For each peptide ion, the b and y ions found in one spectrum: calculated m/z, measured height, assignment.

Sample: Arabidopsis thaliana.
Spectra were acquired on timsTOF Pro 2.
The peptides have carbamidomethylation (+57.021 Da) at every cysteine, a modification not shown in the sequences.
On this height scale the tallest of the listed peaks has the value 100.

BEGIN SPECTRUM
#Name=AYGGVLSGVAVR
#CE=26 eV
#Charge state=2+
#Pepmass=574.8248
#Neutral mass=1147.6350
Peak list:
345.2245, 50 y3
349.1506, 100 b4
448.2191, 92 b5
501.3144, 75 y5
588.3464, 43 y6
701.4304, 92 y7
800.4988, 72 y8
857.5203, 75 y9
914.5418, 89 y10
END SPECTRUM

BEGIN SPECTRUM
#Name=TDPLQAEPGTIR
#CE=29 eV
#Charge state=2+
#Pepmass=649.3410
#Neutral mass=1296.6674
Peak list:
543.3250, 73 y5
626.3144, 73 b6
672.3675, 35 y6
743.4046, 54 y7
755.3570, 100 b7
871.4632, 47 y8
984.5473, 54 y9
END SPECTRUM

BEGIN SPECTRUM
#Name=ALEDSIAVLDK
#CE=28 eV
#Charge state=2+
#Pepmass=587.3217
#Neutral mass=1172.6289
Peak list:
314.1711, 66 b3
375.2238, 48 y3
474.2922, 100 y4
516.2300, 76 b5
545.3293, 51 y5
629.3141, 45 b6
658.4134, 42 y6
700.3512, 42 b7
745.4454, 100 y7
860.4724, 15 y8
989.5150, 47 y9
END SPECTRUM

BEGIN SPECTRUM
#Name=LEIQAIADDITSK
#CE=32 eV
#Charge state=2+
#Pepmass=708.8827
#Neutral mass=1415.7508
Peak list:
356.2180, 100 b3
484.2766, 91 b4
555.3137, 54 b5
563.3035, 48 y5
668.3978, 38 b6
678.3304, 59 y6
739.4349, 56 b7
749.3676, 52 y7
854.4618, 76 b8
862.4517, 37 y8
933.4888, 59 y9
1174.6313, 71 y11
END SPECTRUM

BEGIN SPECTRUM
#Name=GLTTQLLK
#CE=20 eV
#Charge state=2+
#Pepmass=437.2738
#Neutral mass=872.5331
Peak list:
260.1969, 45 y2
373.2809, 48 y3
501.3395, 63 y4
602.3872, 39 y5
614.3508, 65 b6
703.4349, 100 y6
END SPECTRUM

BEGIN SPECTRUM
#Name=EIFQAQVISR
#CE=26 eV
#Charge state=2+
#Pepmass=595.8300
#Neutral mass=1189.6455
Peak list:
243.1339, 69 b2
375.2350, 47 y3
474.3035, 35 y4
589.2980, 19 b5
602.3621, 29 y5
673.3992, 100 y6
801.4577, 63 y7
816.4250, 22 b7
948.5261, 9 y8
END SPECTRUM

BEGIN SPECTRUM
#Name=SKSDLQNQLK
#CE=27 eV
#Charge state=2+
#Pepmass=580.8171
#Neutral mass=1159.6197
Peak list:
303.1663, 100 b3
388.2554, 94 y3
502.2984, 97 y4
659.3359, 40 b6
743.4410, 75 y6
858.4680, 88 y7
901.4374, 69 b8
945.5000, 83 y8
1014.5214, 53 b9
END SPECTRUM

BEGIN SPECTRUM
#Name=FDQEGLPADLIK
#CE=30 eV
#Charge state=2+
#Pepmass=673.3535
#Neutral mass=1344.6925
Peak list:
391.1612, 29 b3
656.3978, 94 y6
690.3093, 32 b6
769.4818, 35 y7
787.3621, 100 b7
826.5033, 39 y8
955.5459, 25 y9
1086.5103, 22 b10
END SPECTRUM

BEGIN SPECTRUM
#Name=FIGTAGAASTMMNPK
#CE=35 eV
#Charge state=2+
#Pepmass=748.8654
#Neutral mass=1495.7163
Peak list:
547.2875, 90 b6
618.3246, 84 b7
721.3372, 24 y6
808.3692, 77 y7
879.4063, 27 y8
1007.4648, 100 y10
1008.4819, 38 b11
1078.5020, 45 y11
1236.5712, 89 y13
END SPECTRUM

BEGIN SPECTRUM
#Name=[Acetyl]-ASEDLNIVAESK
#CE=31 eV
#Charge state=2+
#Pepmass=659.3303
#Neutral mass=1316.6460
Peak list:
234.1448, 81 y2
363.1874, 100 y3
434.2245, 53 y4
533.2930, 45 y5
558.2406, 6 b5
646.3770, 57 y6
672.2835, 23 b6
760.4199, 60 y7
873.5040, 64 y8
988.5309, 56 y9
1204.6056, 57 y11
END SPECTRUM

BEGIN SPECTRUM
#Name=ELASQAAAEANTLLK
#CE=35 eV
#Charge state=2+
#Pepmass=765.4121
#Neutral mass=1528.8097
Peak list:
314.1711, 5 b3
401.2031, 52 b4
588.3715, 45 y5
600.2988, 31 b6
659.4086, 67 y6
788.4512, 30 y7
859.4883, 37 y8
930.5255, 100 y9
1001.5626, 53 y10
1129.6212, 34 y11
1216.6532, 20 y12
END SPECTRUM

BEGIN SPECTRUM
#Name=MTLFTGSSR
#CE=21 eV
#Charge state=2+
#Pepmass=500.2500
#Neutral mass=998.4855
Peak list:
346.1795, 100 b3
406.2045, 86 y4
493.2479, 91 b4
507.2521, 98 y5
654.3206, 98 y6
767.4046, 39 y7
868.4523, 66 y8
END SPECTRUM